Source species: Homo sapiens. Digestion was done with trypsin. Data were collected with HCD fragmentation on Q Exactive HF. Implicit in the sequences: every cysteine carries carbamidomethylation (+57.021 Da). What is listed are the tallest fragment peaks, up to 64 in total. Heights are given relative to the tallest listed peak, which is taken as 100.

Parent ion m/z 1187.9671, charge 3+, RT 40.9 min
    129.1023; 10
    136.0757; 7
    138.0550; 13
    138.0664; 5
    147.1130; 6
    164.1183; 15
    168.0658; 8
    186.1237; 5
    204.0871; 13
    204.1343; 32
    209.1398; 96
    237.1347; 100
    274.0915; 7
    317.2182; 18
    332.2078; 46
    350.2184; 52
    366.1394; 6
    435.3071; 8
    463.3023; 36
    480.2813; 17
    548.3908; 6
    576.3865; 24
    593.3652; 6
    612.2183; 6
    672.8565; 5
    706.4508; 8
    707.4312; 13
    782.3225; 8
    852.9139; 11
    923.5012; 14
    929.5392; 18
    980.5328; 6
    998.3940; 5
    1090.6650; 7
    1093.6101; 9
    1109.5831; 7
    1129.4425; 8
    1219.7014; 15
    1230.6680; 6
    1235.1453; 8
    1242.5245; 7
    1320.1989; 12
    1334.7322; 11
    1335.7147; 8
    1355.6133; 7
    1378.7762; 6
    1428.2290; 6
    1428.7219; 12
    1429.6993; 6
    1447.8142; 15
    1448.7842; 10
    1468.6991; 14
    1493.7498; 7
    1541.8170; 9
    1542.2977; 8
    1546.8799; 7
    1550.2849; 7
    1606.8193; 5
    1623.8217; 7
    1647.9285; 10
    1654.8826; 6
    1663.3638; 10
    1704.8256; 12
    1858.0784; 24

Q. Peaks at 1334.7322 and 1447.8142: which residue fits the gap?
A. The spacing of 113.0820 matches leucine or isoleucine (L/I), whose residue mass is 113.0841.

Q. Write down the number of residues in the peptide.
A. The peptide is 32 residues long.

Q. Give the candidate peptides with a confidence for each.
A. HVIILMTDGLHNMGGDPITVIDEIRDLLYIGK
Match confidence: 99%

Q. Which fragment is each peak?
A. 129.1023 (y1-H2O), 136.0757 (Y immonium), 147.1130 (y1), 186.1237 (y2-H2O), 204.1343 (y2), 209.1398 (a2), 237.1347 (b2), 317.2182 (y3), 332.2078 (b3-H2O), 350.2184 (b3), 435.3071 (a4), 463.3023 (b4), 480.2813 (y4), 548.3908 (a5), 576.3865 (b5), 593.3652 (y5), 672.8565 (b12++), 706.4508 (y6), 707.4312 (b6), 852.9139 (b16++), 923.5012 (b8), 929.5392 (y16++), 980.5328 (b9), 1090.6650 (y9), 1093.6101 (b10), 1109.5831 (y20++), 1219.7014 (y10), 1230.6680 (b11), 1235.1453 (y22++), 1320.1989 (y24++), 1334.7322 (y11), 1428.2290 (y26++), 1428.7219 (b26++), 1447.8142 (y12), 1493.7498 (y27++), 1541.8170 (b28++), 1546.8799 (y13), 1550.2849 (y28++), 1606.8193 (y29++), 1647.9285 (y14), 1654.8826 (y30-NH3++), 1663.3638 (y30++), 1704.8256 (b16), 1858.0784 (y16)

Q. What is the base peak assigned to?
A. Assignment for m/z 237.1347: b2, i.e. the first 2 residues (HV), charge 1+.

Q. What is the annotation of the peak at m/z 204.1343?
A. m/z 204.1343 is labelled y2, which refers to the last 2 residues (GK), charge 1+.

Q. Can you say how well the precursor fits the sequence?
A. Expected m/z 1187.9651; deviation +1.7 ppm.

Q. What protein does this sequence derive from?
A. Complement factor B (CFB, P00751), residues 382 to 413.